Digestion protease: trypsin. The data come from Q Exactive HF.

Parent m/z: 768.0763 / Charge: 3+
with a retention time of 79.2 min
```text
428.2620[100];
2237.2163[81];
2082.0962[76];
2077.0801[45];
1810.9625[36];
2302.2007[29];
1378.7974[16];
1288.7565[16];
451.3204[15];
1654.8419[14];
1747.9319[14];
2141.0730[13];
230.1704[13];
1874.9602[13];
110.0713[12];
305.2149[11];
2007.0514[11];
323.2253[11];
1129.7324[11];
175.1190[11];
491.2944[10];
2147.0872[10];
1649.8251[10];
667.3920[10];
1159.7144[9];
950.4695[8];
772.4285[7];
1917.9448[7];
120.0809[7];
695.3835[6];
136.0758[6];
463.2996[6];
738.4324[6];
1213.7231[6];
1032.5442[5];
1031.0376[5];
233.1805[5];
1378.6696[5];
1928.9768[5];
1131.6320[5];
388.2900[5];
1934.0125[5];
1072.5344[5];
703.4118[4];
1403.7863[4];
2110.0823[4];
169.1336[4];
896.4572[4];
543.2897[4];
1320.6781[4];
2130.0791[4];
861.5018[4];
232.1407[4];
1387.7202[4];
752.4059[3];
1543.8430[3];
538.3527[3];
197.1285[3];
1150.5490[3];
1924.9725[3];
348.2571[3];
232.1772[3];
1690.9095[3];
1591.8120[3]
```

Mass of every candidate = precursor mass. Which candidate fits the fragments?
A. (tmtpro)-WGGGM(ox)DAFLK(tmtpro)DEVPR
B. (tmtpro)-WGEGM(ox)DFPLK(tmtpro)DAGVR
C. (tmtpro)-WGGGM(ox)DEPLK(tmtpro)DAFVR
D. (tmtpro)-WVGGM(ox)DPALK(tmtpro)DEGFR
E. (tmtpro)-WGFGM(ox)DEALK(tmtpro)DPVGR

E ((tmtpro)-WGFGM(ox)DEALK(tmtpro)DPVGR).

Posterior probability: 0.99
Annotated peaks: {"imm(F)": 120.0809, "y1": 175.1190, "y2": 232.1407, "intact tag": 305.2149, "y4": 428.2620, "a1": 463.2996, "b1": 491.2944, "y5": 543.2897, "a3": 667.3920, "b3": 695.3835, "b4": 752.4059, "b6-CH4SO": 950.4695, "b8-CH4SO": 1150.5490, "y8": 1159.7144, "y9": 1288.7565, "y10": 1403.7863, "y12-CH4SO": 1543.8430, "y13-CH4SO": 1690.9095, "y14-CH4SO": 1747.9319, "b11-CH4SO": 1810.9625, "b11": 1874.9602, "b14-H2O": 2110.0823}